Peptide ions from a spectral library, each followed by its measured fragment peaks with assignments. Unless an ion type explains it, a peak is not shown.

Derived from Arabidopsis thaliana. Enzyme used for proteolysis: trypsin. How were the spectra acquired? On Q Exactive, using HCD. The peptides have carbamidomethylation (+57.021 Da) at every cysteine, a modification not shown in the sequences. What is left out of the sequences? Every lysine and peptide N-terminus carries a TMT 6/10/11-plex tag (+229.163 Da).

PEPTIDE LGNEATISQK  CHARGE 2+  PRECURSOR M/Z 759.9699
230.17=1.00 <intact tag>
315.27=0.16 <a1>
343.26=0.14 <b1>
376.28=0.21 <y1>
400.28=0.05 <b2>
504.34=0.10 <y2>
514.33=0.08 <b3>
591.38=0.23 <y3>
615.38=0.13 <a4>
643.37=0.18 <b4>
704.46=0.08 <y4>
714.41=0.12 <b5>
750.96=0.05 <prec-18^2>
751.46=0.14 <prec-17^2>
787.47=0.05 <a6>
805.52=0.11 <y5>
815.46=0.19 <b6>
876.56=0.10 <y6>
928.55=0.12 <b7>
1015.58=0.08 <b8>
1176.67=0.13 <y9>
Estimated probability: 0.90

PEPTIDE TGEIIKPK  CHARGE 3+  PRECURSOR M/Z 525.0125
230.17=1.00 <intact tag>
331.21=0.11 <b1>
376.27=0.31 <y1>
415.80=0.09 <y3^2>
472.34=0.12 <y4^2>
473.32=0.72 <y2>
517.28=0.24 <b3>
550.85=0.12 <b6^2>
602.37=0.09 <a4>
630.36=0.16 <b4>
743.46=0.16 <b5>
Estimated probability: 0.99

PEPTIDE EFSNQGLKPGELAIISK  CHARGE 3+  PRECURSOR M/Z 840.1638
230.17=1.00 <intact tag>
359.21=0.24 <b1>
376.27=0.24 <y1>
463.31=0.32 <y2>
468.24=0.10 <int PGELA>
506.28=0.12 <b2>
576.39=0.29 <y3>
681.89=0.60 <b8^2>
689.48=0.17 <y4>
757.48=0.13 <y10^2>
760.51=0.17 <y5>
823.45=0.24 <b11^2>
834.16=0.09 <prec-18^3>
834.49=0.19 <prec-17^3>
842.54=0.10 <y12^2>
873.60=0.12 <y6>
879.99=0.13 <b12^2>
880.48=0.18 <b12^2 M+1>
915.50=0.31 <b13^2>
972.05=0.14 <b14^2>
1005.52=0.14 <b7>
1028.59=0.13 <b15^2>
1156.71=0.52 <y9>
Estimated probability: 0.99